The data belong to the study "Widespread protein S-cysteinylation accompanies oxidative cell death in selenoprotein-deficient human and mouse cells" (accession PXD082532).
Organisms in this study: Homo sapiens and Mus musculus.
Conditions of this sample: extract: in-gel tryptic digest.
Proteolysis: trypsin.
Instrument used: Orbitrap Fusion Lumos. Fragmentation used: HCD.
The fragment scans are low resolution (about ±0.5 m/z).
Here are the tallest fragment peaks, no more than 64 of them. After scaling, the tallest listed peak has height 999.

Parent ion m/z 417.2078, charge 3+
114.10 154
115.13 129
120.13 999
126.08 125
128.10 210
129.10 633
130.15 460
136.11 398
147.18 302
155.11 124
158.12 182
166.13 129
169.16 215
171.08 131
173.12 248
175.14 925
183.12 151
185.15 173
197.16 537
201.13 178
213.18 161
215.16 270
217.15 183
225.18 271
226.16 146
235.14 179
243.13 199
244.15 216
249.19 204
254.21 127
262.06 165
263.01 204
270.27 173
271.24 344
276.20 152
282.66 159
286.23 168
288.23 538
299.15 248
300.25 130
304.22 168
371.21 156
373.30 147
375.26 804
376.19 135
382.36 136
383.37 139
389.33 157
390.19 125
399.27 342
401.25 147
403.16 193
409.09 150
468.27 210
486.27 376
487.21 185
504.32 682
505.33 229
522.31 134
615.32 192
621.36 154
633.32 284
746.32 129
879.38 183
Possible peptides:
#1 (+42.01)-SLKDMEESIR, probability 90%
Chemical formula: C51H88N14O20S
Backbone bonds with an ion: 8 of 9
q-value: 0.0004
From protein: Glucosidase 2 subunit beta (PRKCSH, P14314)
Protein positions: 383-392
Taxon: Homo sapiens
Neutral mass: 1248.602 Da
Stretches of unproven order: S1-L2
Peak labels: 175.14 y1, 288.23 y2, 375.26 y3, 504.32 y4, 633.32 y5, 879.38 y7, 243.13 b2, 371.21 b3, 486.27 b4, 746.32 b6, 158.12 y1-NH3, 271.24 y2-NH3, 225.18 b2-H2O, 468.27 b4-H2O, 215.16 a2, 376.19 y3 M+1, 505.33 y4 M+1